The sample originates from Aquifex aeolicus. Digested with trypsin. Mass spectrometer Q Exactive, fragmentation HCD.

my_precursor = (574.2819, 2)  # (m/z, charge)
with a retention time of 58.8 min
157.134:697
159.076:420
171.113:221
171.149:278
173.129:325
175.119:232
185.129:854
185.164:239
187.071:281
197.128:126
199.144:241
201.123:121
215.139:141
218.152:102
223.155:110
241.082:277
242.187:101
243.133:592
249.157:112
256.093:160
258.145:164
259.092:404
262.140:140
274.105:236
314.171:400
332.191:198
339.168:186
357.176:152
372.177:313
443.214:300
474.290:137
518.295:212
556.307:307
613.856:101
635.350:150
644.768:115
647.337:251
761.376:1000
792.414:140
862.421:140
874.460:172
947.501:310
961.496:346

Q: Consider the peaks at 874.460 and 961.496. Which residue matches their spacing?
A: The distance between the peaks is 87.036, which fits the residue mass of serine (S), 87.032.

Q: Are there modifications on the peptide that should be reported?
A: No.

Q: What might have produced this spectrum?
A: DASINETLER
How sure: 0.99

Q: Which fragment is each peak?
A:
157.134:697 ?
159.076:420 a2
171.113:221 ?
171.149:278 ?
173.129:325 ?
175.119:232 y1
185.129:854 ?
185.164:239 ?
187.071:281 b2
197.128:126 ?
199.144:241 ?
201.123:121 ?
215.139:141 ?
218.152:102 ?
223.155:110 ?
241.082:277 ?
242.187:101 ?
243.133:592 ?
249.157:112 ?
256.093:160 b3-H2O
258.145:164 ?
259.092:404 ?
262.140:140 ?
274.105:236 b3
314.171:400 ?
332.191:198 ?
339.168:186 internal INE-H2O
357.176:152 internal INE
372.177:313 ?
443.214:300 ?
474.290:137 ?
518.295:212 y4
556.307:307 ?
613.856:101 ?
635.350:150 ?
644.768:115 ?
647.337:251 y5
761.376:1000 y6
792.414:140 ?
862.421:140 ?
874.460:172 y7
947.501:310 ?
961.496:346 y8

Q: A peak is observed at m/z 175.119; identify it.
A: The signal at m/z 175.119 corresponds to y1, namely the last residue (R), charge 1+.

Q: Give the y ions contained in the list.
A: y1, y4, y5, y6, y7 and y8.

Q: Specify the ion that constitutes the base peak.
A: m/z 761.376 is assigned as y6, that is, the last 6 residues (NETLER), charge 1+.

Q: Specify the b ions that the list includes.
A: b2 and b3.